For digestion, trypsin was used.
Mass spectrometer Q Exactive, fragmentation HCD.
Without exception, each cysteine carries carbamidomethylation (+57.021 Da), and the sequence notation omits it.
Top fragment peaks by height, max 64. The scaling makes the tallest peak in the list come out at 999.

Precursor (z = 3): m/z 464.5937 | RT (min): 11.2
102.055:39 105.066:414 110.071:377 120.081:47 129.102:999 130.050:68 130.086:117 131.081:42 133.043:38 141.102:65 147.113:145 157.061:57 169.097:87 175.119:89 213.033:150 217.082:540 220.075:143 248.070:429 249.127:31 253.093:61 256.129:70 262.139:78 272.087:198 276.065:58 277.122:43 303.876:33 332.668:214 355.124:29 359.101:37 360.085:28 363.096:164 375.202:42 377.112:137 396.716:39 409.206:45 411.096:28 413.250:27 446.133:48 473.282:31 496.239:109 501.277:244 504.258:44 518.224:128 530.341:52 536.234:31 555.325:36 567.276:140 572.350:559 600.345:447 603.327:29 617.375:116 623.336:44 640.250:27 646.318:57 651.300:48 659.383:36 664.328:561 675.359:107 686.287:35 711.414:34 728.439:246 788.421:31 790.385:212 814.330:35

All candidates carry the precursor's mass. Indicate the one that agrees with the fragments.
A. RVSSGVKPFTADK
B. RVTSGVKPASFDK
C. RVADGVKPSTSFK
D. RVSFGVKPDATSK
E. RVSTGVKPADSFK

B, that is, RVTSGVKPASFDK. Totals of matched b and y ions: 3 for A, 13 for B, 2 for C, 2 for D and 11 for E.

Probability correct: 0.99
Explained peaks: b2-17^2 = 120.08 | y1-18 = 129.10 | y1-17 = 130.09 | y1 = 147.11 | int(PAS) = 256.13 | y2 = 262.14 | y6^2 = 332.67 | y7^2 = 396.72 | y3 = 409.21 | b8^2 = 413.25 | a5 = 473.28 | y4 = 496.24 | b5 = 501.28 | int(PASFD) = 518.22 | y5 = 567.28 | a6 = 572.35 | b6 = 600.35 | b12^2 = 623.34 | y6-18 = 646.32 | y6 = 664.33 | b7-17 = 711.41 | b7 = 728.44